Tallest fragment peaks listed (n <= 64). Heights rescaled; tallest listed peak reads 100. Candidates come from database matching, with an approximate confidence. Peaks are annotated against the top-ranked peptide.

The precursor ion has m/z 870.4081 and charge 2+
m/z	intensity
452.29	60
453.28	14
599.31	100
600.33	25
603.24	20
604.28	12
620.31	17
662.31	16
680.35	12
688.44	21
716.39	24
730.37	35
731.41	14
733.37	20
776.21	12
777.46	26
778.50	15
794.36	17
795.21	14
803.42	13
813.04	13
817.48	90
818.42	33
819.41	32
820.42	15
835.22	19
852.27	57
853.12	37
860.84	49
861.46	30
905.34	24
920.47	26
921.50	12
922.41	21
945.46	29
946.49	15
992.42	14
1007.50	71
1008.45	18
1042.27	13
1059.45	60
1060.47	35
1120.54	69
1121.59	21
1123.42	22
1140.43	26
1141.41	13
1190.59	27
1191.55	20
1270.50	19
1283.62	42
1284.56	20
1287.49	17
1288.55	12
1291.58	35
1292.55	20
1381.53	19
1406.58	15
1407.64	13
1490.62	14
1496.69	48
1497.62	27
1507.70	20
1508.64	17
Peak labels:
- 603.24: b6-NH3
- 620.31: b6
- 688.44: y6
- 716.39: b7-NH3
- 733.37: b7
- 803.42: b8-NH3
- 819.41: y7
- 861.46: precursor-H2O²⁺
- 920.47: y8
- 1007.50: y9
- 1008.45: y9 M+1
- 1120.54: y10
- 1121.59: y10 M+1
- 1283.62: y11
- 1284.56: y11 M+1
- 1381.53: b13
- 1496.69: b14
- 1497.62: b14 M+1
Call: GGDNLYLSTMDTIDPK (near certain)
Modifications: none
Formula: C74H118N18O28S
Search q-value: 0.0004
Measured neutral mass: 1738.802 Da

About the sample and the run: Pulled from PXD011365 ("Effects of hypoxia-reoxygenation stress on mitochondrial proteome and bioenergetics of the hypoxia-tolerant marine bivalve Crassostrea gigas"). Organism of origin: Magallana gigas. Digestion protease: trypsin. MS2 resolution: low (0.5 m/z tolerance).